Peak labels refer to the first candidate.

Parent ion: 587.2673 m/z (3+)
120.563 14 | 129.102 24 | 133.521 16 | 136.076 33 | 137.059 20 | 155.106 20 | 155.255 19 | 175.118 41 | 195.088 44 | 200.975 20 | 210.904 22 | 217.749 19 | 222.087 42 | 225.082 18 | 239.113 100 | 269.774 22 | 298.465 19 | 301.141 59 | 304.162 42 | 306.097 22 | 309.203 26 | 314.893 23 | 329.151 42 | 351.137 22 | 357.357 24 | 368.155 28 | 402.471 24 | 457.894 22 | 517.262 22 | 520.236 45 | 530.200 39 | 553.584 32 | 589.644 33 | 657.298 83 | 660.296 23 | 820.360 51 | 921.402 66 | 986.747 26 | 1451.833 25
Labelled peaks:
- 175.118: y_1+ +R
- 304.162: y_2+ +E
- 520.236: y_4+ +SE
- 657.298: y_5+ +H
- 329.151: y_5++
- 820.360: y_6+ +Y
- 921.402: y_7+ +T
- 553.584: y_13+++
- 239.113: b_2+ +TH
- 368.155: b_3+ +E
- 136.076: immonium Y
Suggested sequence: THEETIQTYHSEER (confidence 0.99)
Precursor mass error: -0.5 ppm; Share of listed intensity explained: 44%; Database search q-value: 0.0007; Measured neutral mass: 1758.780 Da

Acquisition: The protein sample was treated with trypsin for digestion. What were the spectra measured on? Orbitrap Fusion.